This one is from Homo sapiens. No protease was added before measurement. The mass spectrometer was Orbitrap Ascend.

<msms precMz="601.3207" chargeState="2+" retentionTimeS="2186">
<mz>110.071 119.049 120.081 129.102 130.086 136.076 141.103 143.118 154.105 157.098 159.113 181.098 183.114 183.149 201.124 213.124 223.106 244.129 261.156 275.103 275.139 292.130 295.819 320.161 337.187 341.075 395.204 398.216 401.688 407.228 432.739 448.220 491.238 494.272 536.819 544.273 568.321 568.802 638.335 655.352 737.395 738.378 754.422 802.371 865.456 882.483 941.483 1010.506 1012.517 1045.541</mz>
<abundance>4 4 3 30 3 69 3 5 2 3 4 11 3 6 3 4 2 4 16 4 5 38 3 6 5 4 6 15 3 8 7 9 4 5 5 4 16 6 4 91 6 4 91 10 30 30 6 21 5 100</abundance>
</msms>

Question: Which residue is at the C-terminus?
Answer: K, that is, lysine.

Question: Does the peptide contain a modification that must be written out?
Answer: No, none.

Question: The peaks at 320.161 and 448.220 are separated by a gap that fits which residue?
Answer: Difference 128.059, in line with glutamine (Q) (residue mass 128.059).

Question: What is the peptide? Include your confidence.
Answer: {"GVYQVSGLHNK": 0.99}

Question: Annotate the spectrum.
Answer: imm. H (110.07), a2 (129.10), y1-NH3 (130.09), imm. Y (136.08), b2 (157.10), y2-NH3 (244.13), y2 (261.16), int(YQ) (292.13), b3 (320.16), int(SGLH) (395.20), y3 (398.22), y8-H2O 2+ (432.74), b4 (448.22), y4-NH3 (494.27), y5 (568.32), y6 (655.35), y7-NH3 (737.40), y7 (754.42), y8-NH3 (865.46), y8 (882.48), b9 (941.48), y9 (1045.54)

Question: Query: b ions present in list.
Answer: b2, b3, b4 and b9.